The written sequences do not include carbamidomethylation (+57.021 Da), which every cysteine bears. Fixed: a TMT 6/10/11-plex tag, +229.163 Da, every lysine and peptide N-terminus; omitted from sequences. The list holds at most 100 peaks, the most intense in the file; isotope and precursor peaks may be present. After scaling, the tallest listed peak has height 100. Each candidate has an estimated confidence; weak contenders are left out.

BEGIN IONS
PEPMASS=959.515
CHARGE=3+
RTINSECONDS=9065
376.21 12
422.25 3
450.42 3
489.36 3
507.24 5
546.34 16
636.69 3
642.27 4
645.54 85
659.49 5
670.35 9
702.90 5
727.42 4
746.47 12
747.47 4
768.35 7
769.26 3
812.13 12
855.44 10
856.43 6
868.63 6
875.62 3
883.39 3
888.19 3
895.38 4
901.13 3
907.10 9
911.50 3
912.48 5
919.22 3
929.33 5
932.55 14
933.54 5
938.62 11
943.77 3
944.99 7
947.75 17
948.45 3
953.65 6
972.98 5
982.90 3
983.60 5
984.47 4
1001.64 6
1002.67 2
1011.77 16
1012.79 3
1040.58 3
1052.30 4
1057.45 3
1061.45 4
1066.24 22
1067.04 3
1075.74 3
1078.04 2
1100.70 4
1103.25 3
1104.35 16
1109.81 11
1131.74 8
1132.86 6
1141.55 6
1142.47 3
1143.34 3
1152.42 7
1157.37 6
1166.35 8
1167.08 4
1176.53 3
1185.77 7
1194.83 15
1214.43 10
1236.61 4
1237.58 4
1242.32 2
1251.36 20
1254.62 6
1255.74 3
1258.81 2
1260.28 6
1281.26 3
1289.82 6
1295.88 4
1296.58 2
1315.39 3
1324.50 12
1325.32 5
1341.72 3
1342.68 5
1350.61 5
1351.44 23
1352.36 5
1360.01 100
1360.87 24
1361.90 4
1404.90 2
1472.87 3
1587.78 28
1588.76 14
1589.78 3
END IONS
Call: GYGYGQGAGTLSMDKGESLGIK (99%)
Chemical formula: C118[13C]12H209N28[15N]3O39S
Intensity explained: 55%
Bonds covered: 20 of 21
From protein: Cysteine and glycine-rich protein 1 (Csrp1, P47875)
Protein positions: 70-91
Neutral mass: 2875.523 Da
Stretches of unproven order: G1-Y2
Ions assigned:
y1: 376.21
a2: 422.25
y2: 489.36
b3: 507.24
y3: 546.34
y8++: 645.54
y4: 659.49
b4: 670.35
b5: 727.42
y5: 746.47
y5 13C: 747.47
y11++: 812.13
b6: 855.44
b6 13C: 856.43
y12++: 868.63
y6: 875.62
b7-NH3: 895.38
b7: 912.48
y13++: 919.22
y7: 932.55
y7 13C: 933.54
y14-H2O++: 938.62
y14++: 947.75
b15++: 972.98
b16++: 1001.64
y16++: 1011.77
b9: 1040.58
b17++: 1066.24
y17++: 1075.74
y18++: 1104.35
b18++: 1109.81
b10: 1141.55
b10 13C: 1142.47
b19++: 1166.35
b20++: 1194.83
y20++: 1214.43
b11-H2O: 1236.61
b21++: 1251.36
b11: 1254.62
b11 13C: 1255.74
y8: 1289.82
b12: 1341.72
y9: 1404.90
b14: 1587.78
b14 13C: 1588.76

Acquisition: Organism(s): Rattus norvegicus. Sample details: strain: Han Wistar (RjHan:WI); time: 12 weeks on diet; diet: CDAA and CSAA animals mixed in one TMT plex. Protein cleavage by trypsin. Measured on Orbitrap Fusion Lumos (CID). Fragments were measured at unit resolution, so match them within 0.5 m/z.